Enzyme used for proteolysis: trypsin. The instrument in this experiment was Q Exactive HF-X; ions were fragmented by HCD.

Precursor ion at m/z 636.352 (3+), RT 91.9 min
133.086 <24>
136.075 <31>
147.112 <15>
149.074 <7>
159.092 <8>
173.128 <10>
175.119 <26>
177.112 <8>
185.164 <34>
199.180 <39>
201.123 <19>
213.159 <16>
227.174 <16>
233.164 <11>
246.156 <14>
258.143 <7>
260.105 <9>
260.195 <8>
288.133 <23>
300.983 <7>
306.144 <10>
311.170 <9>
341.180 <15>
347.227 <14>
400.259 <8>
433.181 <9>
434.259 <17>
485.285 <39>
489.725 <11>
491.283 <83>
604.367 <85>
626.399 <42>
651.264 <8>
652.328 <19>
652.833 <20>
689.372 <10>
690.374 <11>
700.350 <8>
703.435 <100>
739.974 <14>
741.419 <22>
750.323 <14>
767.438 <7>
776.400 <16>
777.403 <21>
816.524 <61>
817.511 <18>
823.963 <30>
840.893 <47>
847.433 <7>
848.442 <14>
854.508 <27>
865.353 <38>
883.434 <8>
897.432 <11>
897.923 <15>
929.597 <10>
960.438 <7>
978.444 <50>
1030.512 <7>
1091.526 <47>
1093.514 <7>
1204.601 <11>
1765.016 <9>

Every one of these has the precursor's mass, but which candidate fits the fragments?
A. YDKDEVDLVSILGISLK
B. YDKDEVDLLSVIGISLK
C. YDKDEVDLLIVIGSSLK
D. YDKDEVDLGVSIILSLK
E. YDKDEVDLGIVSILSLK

C = YDKDEVDLLIVIGSSLK. Matching b and y ions: 10 for A, 12 for B, 17 for C, 10 for D and 10 for E.

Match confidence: 99%
Fragment assignments:
136.075 Imm-Y
147.112 y1
173.128 int SL-CO
185.164 int IV-CO
199.180 int LL-CO
201.123 int SL
213.159 int IV
227.174 int LL
258.143 int IGS
260.195 y2
347.227 y3
433.181 b7++
434.259 y4
489.725 b8++
491.283 y5
604.367 y6
651.264 b5
703.435 y7
750.323 b6
816.524 y8
865.353 b7
929.597 y9
960.438 b8-H2O
978.444 b8
1091.526 b9
1204.601 b10